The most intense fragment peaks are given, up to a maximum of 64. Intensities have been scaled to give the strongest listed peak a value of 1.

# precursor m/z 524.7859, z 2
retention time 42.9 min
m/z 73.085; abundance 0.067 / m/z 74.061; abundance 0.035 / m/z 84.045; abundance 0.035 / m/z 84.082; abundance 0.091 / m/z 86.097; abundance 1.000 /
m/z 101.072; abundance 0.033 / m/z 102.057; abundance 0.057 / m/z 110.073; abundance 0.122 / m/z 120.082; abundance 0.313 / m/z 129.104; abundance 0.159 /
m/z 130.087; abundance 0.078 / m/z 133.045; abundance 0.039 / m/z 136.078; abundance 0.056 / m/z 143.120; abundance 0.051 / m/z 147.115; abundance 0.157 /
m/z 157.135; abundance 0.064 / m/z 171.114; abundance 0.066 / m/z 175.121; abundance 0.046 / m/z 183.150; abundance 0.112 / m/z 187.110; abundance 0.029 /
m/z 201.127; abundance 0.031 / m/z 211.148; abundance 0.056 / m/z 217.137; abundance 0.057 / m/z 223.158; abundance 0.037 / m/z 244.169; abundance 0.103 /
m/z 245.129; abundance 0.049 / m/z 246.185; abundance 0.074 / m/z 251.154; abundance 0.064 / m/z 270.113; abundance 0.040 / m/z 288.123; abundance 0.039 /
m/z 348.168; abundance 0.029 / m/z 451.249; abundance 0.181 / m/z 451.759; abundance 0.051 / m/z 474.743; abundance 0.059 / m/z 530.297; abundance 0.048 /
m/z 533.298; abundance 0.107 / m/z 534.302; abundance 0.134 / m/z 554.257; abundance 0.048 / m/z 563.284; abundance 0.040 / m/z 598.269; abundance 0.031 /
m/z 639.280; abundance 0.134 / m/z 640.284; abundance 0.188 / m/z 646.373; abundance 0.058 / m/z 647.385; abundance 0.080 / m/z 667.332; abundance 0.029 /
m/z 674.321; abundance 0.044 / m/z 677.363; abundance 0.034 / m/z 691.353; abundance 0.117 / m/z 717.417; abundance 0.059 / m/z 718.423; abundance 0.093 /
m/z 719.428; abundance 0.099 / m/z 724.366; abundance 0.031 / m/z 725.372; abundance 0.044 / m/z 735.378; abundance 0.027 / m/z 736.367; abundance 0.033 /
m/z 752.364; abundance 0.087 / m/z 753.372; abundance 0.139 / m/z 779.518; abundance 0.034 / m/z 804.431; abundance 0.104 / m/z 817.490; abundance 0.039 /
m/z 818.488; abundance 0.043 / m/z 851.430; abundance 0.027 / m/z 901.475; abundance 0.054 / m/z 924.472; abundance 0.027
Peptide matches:
1. FPIQMEGVK, 0.99
Modified residues: none; Backbone bonds with an ion: 6 of 8; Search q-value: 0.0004; Protein match: Mitochondrial import receptor subunit TOM40 homolog (TOMM40, O96008); Species: Homo sapiens; Residues the ladder does not order: M5-G7
Marked peaks:
86.097	imm(L/I)
120.082	imm(F)
451.249	y(8)++
129.104	y(1)-H2O+
147.115	y(1)+
691.353	y(6)+
183.150	internal-PI-CO
804.431	y(7)+
84.082	imm(K-NH3)
130.087	y(1)-NH3+
246.185	y(2)+
102.057	imm(E)
217.137	a(2)+
211.148	internal-PI
901.475	y(8)+
245.129	b(2)+
674.321	y(6)-NH3+
563.284	y(5)+
84.045	imm(E-H2O)
101.072	imm(Q)

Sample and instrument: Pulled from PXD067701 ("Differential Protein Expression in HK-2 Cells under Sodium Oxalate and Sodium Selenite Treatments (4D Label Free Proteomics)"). Sample origin: Homo sapiens. Conditions of this sample: strain: HK-2; material: cells; treatment: sodium oxalate. Enzyme: trypsin. Which instrument and fragmentation? Q Exactive and HCD.